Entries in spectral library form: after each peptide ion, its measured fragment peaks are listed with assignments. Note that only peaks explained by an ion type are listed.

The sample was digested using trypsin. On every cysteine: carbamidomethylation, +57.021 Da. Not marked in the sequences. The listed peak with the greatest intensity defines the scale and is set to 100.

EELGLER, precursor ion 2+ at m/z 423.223
158.094 [4] y1-NH3+
175.122 [27] y1+
215.141 [4] int EL-CO
231.100 [18] a2+
241.085 [11] b2-H2O+
243.135 [3] int EL
259.095 [7] b2+
286.150 [2] y2-H2O+
287.138 [12] y2-NH3+
304.165 [17] y2+
354.167 [4] b3-H2O+
400.216 [2] y3-NH3+
411.191 [3] b4-H2O+
417.246 [14] y3+
457.242 [4] y4-NH3+
474.267 [100] y4+
570.320 [2] y5-NH3+
587.350 [46] y5+
716.392 [3] y6+
Probability correct: 0.99

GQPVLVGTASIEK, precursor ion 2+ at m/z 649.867
169.060 [36] b2-NH3+
186.089 [62] b2+
258.143 [25] y2-H2O+
276.160 [32] y2+
310.213 [81] int PVL
389.245 [23] y3+
529.297 [17] y5-H2O+
547.299 [19] y5+
705.366 [100] y7+
804.447 [81] y8+
917.529 [87] y9+
1113.636 [48] y11+
Probability correct: 0.99

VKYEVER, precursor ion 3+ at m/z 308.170
136.075 [9] immonium Y
175.118 [13] y1+
228.171 [4] b2+
265.115 [6] int YE-CO
286.149 [18] y2-H2O+
293.113 [6] int YE
302.165 [9] parent-H2O+++
304.159 [73] y2+
391.227 [4] b3+
403.209 [27] y6-H2O++
403.228 [52] y3+
421.207 [7] int KYE
492.281 [3] a4+
502.264 [5] b4-H2O+
514.256 [11] y4-H2O+
520.275 [17] b4+
532.272 [26] y4+
591.348 [10] a5+
619.348 [4] b5+
677.329 [4] y5-H2O+
695.332 [55] y5+
806.404 [28] y6-NH3+
823.425 [100] y6+
Probability correct: 0.99